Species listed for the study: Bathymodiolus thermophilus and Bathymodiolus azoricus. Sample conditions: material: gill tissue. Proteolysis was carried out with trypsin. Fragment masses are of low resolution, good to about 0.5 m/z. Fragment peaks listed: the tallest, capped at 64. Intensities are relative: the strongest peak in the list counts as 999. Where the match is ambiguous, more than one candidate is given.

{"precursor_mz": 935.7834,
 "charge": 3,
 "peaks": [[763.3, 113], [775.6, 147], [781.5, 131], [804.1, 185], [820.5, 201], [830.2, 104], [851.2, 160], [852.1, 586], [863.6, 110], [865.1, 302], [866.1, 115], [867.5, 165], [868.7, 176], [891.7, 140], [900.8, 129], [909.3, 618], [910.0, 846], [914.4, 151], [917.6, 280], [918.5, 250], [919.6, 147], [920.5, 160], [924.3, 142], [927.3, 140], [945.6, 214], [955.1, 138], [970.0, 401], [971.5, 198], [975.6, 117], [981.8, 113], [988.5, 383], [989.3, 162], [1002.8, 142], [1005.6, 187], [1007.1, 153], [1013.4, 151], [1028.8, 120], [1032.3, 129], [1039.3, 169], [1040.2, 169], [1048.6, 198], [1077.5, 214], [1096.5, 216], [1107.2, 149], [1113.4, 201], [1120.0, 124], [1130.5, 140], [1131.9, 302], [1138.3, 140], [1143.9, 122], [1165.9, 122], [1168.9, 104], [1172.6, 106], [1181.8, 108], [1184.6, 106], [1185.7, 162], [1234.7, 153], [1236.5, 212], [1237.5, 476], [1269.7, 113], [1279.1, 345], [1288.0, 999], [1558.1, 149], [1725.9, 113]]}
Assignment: YVNEFYTAPNPQATIDLSAYDVTGR [90%]
Modifications: none; Chemical formula: C126H185N31O42; Calculated monoisotopic mass: 2804.3293 Da; Bonds covered: 12 of 24; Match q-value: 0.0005; Observed mass: 2804.328 Da; Order not fixed by the main ion series: Y1-F5, Y6-T7, P9-N10, P11-I15, D21-V22, G24-R25
Ions assigned: [(781.5, "y7+"), (868.7, "y8+"), (981.8, "y9+"), (1096.5, "y10+"), (804.1, "y15++"), (909.3, "y17++"), (1077.5, "y20++"), (917.6, "b7+"), (988.5, "b8+"), (1013.4, "b18++"), (1048.6, "b19++"), (1130.5, "b20++"), (1237.5, "b22++"), (1288.0, "b23++"), (852.1, "y16-H2O++"), (971.5, "b8-NH3+"), (1279.1, "b23-H2O++"), (989.3, "b8+ M+1")]